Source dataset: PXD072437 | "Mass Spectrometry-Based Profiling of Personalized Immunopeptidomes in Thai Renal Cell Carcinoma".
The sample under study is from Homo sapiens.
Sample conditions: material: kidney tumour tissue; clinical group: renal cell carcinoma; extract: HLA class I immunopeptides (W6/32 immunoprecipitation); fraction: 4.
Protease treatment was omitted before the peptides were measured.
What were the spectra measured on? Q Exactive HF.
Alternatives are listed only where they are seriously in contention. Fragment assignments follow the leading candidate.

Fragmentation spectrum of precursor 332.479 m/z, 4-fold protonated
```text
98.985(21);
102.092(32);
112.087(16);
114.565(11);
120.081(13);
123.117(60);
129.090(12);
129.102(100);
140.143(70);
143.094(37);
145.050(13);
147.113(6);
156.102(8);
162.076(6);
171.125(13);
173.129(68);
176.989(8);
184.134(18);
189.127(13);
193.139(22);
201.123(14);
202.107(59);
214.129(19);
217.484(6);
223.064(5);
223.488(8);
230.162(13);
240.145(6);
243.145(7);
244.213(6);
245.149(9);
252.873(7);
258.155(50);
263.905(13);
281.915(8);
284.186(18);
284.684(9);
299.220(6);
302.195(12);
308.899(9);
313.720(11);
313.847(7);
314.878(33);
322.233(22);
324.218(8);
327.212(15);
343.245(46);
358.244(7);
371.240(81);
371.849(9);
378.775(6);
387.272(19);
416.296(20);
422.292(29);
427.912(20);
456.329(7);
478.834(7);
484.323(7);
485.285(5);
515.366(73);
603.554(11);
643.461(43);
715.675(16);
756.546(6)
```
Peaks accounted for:
147.113 → y1 +K
416.296 → y3 +LR
515.366 → y4 +V
643.461 → y5 +K
322.233 → y5++
756.546 → y6 +L
378.775 → y6++
422.292 → y7++ +S
478.834 → y8++ +L
258.155 → b2 +RT
371.240 → b3 +L
484.323 → b4 +L
129.102 → y1-H2O
313.720 → y5-NH3++
240.145 → b2-H2O
230.162 → a2
343.245 → a3
456.329 → a4
112.087 → R-NH3 immonium
Top hit: RTLLSLKVLRK
Est. probability: 99%
Chemical formula: C60H115N19O14 | Explained intensity: 41% | Cleavages seen: 8 of 10 | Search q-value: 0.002 | Precursor neutral mass: 1325.887 Da | Stretches of unproven order: R1-T2, L9-R10